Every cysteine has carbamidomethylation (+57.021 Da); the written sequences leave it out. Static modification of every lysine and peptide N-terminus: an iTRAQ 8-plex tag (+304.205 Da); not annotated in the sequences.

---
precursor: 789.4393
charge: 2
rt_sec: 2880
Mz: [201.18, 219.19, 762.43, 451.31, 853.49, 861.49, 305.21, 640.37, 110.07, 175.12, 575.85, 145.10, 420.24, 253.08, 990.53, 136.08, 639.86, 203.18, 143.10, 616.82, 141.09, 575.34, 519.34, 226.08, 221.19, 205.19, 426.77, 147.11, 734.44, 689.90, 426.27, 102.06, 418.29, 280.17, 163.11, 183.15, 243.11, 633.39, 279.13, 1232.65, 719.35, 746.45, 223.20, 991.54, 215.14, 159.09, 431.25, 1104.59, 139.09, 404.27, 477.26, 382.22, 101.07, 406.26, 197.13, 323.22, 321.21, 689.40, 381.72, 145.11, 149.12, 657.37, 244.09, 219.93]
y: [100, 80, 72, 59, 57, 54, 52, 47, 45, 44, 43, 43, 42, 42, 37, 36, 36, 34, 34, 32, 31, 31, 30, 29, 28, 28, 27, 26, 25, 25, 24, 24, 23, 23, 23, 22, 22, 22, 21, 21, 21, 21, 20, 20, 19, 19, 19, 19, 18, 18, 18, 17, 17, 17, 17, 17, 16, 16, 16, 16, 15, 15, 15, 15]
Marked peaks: 762.43 = b4, 861.49 = b5, 990.53 = b6, 519.34 = b2, 102.06 = y1-H2O, 633.39 = b3, 1232.65 = b8, 215.14 = y2-H2O, 1104.59 = b7, 101.07 = Imm-Q, 406.26 = b1
Match: TINEVENQILT (high)
Modified residues: only the fixed ones
Elemental formula: C61[13C]7H116N17[15N]O24
Monoisotopic mass: 1576.8615 Da
Precursor error: +1.6 ppm
Explained intensity: 17%
Bond coverage: 8 of 10
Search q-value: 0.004
Species: Penaeus vannamei
Measured neutral mass: 1576.864 Da
Specificity: one end was not made by the enzyme
Residues the ladder does not order: I9-T11

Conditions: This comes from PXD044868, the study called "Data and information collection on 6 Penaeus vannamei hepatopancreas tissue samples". Biological source: Penaeus vannamei. The sample: material: hepatopancreas; treatment: white spot syndrome virus infection; time: 12 h post infection. Proteolysis was carried out with trypsin. MS/MS acquired on Q Exactive HF.